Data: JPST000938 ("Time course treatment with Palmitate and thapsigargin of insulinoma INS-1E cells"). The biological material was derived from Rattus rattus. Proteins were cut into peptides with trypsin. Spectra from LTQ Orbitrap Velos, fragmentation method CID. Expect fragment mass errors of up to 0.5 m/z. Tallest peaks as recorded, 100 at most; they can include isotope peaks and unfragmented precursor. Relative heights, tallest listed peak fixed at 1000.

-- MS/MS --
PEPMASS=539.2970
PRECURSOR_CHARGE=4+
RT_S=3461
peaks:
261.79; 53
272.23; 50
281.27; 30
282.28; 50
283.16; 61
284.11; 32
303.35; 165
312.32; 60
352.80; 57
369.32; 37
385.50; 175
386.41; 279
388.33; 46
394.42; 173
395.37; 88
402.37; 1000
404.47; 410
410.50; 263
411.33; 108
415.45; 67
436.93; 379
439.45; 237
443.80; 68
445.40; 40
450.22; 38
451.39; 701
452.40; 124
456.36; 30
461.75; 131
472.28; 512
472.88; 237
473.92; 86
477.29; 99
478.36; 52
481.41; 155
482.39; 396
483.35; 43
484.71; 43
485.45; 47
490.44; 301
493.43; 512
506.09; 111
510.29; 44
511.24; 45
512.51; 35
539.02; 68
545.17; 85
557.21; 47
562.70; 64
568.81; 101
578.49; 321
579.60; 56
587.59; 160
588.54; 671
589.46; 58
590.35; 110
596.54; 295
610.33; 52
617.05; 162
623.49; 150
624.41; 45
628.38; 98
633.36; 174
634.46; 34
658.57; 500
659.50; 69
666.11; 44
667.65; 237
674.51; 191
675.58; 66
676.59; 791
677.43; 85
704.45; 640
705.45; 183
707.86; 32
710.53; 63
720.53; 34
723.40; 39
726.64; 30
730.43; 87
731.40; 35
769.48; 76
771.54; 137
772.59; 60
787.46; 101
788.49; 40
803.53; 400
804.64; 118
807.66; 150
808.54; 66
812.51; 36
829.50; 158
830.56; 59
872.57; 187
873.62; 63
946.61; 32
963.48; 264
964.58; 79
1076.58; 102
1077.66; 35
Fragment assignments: 404.47 = y5(2+); 451.39 = y1; 452.40 = y1 isotope; 477.29 = b2; 490.44 = y7(2+); 588.54 = b8(2+); 590.35 = b3; 596.54 = y9(2+); 617.05 = b9(2+); 623.49 = y3; 624.41 = y3 isotope; 674.51 = b10(2+); 676.59 = y10(2+); 704.45 = b4; 705.45 = b4 isotope; 710.53 = y4; 803.53 = b5; 804.64 = b5 isotope; 807.66 = y5; 808.54 = y5 isotope; 963.48 = b6; 964.58 = b6 isotope; 1076.58 = b7; 1077.66 = b7 isotope
Putative peptide: (itraq8)-GDINVC(cam)IVGDPSTAK(itraq8)
Match probability: 0.99
Other candidates: -
PTMs: an iTRAQ 8-plex tag on the N-terminus, carbamidomethylation on C6 and an iTRAQ 8-plex tag on K15 | Chemical formula: C78[13C]14H156N24[15N]2O30S | Backbone bonds with an ion: 12 of 14 | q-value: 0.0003 | Measured neutral mass: 2153.159 Da | Residues whose order the peaks leave open: G1-D2, T13-A14